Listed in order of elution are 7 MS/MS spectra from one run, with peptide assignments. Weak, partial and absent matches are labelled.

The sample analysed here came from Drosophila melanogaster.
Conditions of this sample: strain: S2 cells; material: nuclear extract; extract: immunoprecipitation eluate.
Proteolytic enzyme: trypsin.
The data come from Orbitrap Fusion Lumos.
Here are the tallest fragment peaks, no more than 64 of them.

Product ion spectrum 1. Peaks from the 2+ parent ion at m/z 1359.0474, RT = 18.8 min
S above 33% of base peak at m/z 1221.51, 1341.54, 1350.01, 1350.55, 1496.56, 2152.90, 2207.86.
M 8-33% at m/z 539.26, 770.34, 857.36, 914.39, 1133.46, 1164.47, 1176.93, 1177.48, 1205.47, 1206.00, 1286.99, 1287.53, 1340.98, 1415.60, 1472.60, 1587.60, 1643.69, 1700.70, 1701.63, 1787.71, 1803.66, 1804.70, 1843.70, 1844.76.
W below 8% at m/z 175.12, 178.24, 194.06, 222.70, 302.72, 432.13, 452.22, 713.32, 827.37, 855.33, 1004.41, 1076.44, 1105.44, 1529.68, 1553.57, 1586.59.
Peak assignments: -
Top hit: unidentified
Measured neutral mass: 2716.080 Da

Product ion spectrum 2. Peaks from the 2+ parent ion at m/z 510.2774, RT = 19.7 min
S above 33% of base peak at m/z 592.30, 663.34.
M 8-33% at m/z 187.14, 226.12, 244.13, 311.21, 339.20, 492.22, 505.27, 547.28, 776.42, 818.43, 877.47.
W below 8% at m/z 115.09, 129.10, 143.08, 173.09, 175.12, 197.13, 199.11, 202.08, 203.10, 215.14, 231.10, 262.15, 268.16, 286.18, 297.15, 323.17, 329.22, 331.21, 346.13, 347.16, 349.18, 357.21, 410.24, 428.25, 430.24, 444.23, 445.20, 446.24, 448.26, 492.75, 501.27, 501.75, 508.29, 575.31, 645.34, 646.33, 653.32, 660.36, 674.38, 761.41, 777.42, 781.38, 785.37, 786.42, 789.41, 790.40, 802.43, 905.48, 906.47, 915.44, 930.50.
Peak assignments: -
Top hit: unknown
Measured neutral mass: 1018.540 Da

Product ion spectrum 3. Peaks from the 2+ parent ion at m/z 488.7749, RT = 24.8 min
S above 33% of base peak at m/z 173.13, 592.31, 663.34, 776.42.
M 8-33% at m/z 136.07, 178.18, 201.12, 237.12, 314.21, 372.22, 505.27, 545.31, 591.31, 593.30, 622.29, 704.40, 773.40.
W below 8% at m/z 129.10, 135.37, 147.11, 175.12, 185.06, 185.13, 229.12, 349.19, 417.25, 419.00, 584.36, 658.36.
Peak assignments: y1 = 175.12; y6 = 663.34; y7 = 776.42; b2 = 201.12; b3 = 314.21; a2 = 173.13
Top hit: LSINSSSLR
Estimated confidence: possible
Could also be: n/a
Measured neutral mass: 975.535 Da

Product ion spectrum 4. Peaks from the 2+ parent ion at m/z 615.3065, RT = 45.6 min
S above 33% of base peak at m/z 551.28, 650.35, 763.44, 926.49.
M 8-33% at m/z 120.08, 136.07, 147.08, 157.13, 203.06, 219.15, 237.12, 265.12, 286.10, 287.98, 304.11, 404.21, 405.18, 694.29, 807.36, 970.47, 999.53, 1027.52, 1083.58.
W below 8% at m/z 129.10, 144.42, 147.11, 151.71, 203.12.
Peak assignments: -
Top hit: no confident match
Measured neutral mass: 1228.598 Da

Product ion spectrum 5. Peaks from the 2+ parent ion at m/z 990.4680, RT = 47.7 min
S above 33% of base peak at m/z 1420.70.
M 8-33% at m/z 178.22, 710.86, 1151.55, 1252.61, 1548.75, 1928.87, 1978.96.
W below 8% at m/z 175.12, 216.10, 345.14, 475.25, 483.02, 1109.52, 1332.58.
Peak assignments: y1 = 175.12; y10 = 1252.61; y12 = 1420.70; y12(2+) = 710.86; y13 = 1548.75; b2 = 216.10; internal QSE = 345.14
Top hit: SQSEQPATC(+57.02)PIC(+57.02)YAVIR
Estimated confidence: probable
Could also be: n/a
Molecular formula: C83H134N24O28S2 | Calculated mass: 1978.9241 Da | Cleavages seen: 5 of 16 | Measured neutral mass: 1978.921 Da | Residues the ladder does not order: S1-Q2, S3-E4, P6-A7, T8-I16

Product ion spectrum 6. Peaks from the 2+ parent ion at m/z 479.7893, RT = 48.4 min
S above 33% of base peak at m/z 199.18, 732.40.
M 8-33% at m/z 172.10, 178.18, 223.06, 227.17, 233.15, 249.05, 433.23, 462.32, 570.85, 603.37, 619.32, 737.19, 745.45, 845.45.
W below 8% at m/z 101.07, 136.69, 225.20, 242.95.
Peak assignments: y4 = 433.23; y5 = 619.32; y6 = 732.40; b2 = 227.17; a2 = 199.18
Top hit: LILWAQSK
Estimated confidence: likely
Could also be: n/a
Measured neutral mass: 957.564 Da

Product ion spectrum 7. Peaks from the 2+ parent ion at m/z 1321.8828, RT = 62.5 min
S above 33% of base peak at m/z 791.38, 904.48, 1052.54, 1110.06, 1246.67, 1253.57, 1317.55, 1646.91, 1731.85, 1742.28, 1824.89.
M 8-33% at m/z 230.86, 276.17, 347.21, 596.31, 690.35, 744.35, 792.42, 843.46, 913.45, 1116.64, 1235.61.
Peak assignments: -
Top hit: no reliable match
Measured neutral mass: 2641.751 Da